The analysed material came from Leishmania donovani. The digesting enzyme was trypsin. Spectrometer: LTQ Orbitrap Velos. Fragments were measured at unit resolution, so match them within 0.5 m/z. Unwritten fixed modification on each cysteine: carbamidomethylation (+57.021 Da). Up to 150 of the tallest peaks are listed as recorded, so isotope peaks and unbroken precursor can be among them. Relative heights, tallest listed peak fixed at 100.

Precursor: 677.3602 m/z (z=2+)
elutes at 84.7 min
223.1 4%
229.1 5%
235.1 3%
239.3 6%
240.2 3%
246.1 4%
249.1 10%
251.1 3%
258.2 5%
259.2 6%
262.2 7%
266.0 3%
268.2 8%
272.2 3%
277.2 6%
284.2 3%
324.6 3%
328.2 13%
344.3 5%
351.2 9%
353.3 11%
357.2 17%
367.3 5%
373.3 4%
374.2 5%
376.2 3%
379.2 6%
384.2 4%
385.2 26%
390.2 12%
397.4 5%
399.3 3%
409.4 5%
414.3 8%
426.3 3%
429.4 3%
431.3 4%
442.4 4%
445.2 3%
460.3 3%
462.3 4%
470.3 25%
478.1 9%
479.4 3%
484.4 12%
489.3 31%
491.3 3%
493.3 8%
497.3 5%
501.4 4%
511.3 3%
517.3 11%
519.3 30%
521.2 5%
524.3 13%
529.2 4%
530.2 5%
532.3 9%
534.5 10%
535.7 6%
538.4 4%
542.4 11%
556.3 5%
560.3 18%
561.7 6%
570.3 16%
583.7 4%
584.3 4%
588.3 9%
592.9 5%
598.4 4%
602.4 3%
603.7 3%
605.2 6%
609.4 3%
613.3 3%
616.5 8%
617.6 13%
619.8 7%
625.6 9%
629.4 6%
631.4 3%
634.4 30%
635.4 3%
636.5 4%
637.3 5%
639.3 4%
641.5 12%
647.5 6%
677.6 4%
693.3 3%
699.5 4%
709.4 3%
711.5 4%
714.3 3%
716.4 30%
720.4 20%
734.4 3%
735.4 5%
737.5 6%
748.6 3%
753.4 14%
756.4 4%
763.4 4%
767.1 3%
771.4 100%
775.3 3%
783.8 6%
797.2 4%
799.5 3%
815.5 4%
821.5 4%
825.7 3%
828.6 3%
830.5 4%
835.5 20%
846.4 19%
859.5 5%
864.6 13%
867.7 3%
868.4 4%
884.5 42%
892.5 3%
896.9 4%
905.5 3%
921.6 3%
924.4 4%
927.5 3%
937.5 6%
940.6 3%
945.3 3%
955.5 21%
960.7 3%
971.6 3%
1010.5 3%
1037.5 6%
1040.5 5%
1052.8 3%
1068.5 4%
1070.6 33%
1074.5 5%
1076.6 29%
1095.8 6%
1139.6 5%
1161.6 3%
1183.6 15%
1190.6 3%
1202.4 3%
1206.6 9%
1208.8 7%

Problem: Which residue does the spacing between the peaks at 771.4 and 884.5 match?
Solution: The interval measures 113.1 and matches leucine or isoleucine (L/I), residue mass 113.1.

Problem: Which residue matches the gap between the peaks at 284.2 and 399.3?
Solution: Observed difference: 115.1. Matching residue: aspartate (D). Residue mass: 115.0.

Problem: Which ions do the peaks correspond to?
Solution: 262.2: y2; 462.3: y4; 519.3: y5; 634.4: y6; 771.4: y7; 884.5: y8; 955.5: y9; 1070.6: y10; 1183.6: y11; 284.2: b3; 399.3: b4; 470.3: b5; 720.4: b7; 835.5: b8; 892.5: b9; 357.2: y3-H2O; 753.4: y7-H2O; 937.5: y9-H2O; 1074.5: b11-H2O; 635.4: y6 isotope

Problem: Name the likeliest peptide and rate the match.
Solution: AVIDAIHDGSLDK [high]

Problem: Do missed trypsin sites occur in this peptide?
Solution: Zero.

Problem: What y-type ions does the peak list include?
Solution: y2, y4, y5, y6, y7, y8, y9, y10 and y11.